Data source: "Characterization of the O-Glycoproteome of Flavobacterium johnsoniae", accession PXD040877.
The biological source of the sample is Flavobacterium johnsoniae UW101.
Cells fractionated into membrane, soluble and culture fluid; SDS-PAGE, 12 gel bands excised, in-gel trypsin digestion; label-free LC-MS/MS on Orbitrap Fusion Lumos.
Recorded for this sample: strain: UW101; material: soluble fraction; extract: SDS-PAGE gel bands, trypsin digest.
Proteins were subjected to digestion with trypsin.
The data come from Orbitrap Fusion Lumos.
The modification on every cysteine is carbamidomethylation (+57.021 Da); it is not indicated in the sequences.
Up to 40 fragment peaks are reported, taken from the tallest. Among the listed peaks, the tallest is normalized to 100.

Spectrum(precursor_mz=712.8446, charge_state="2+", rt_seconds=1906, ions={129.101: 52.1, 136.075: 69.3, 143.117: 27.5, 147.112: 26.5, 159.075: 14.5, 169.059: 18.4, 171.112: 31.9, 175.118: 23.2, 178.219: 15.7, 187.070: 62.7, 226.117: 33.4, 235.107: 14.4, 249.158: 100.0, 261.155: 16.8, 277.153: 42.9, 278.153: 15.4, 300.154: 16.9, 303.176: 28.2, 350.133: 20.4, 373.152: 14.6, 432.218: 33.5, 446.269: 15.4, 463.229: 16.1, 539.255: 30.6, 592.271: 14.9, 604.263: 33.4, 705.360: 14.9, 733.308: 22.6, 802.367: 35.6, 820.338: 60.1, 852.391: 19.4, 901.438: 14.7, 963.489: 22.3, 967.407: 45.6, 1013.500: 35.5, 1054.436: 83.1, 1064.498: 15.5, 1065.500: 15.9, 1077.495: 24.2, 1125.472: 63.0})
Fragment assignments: 129.101 y(1)-H2O; 136.075 immonium Y; 147.112 y(1); 249.158 a(2); 277.153 b(2); 278.153 y(2); 373.152 int PQM[Oxidation]; 463.229 y(4); 539.255 y(9)^2+; 592.271 y(5); 705.360 y(6); 852.391 y(7); 1013.500 y(9)-CH4SO; 1077.495 y(9)
Best candidate: YIAPQM[Oxidation]IENAMK (confident)
Chemical formula: C62H101N15O19S2
Error: -6.5 ppm
Share of listed intensity explained: 38%
Bonds covered: 8 of 11